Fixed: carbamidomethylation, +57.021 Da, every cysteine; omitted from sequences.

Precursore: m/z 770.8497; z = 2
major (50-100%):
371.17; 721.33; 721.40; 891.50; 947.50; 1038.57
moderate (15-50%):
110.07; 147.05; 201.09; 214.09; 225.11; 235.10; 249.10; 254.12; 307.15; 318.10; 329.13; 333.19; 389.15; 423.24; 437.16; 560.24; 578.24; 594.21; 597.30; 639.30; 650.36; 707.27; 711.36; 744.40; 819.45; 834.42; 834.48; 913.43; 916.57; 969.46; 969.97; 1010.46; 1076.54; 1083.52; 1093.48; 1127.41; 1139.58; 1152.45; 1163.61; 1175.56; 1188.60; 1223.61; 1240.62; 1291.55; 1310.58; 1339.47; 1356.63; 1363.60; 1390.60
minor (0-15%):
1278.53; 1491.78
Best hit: SDDFELLCLDGTR
Confidence: confident
Chemical formula: C64H101N17O25S
Mass error: -1.7 ppm
Explained intensity: 21%
Bonds covered: 7 of 12
Measured neutral mass: 1539.685 Da
Order not shown by the fragments: S1-D3, C8-L9, G11-R13
Ion assignments: 721.33 = y6; 947.50 = y8; 333.19 = y3; 834.42 = y7; 318.10 = b3; 594.21 = b5; 1076.54 = y9; 1093.48 = b9; 1223.61 = y10

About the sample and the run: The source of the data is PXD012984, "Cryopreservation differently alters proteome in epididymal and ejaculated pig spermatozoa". Species of origin: Sus scrofa domesticus. Digested with trypsin. MS instrument: TripleTOF 5600.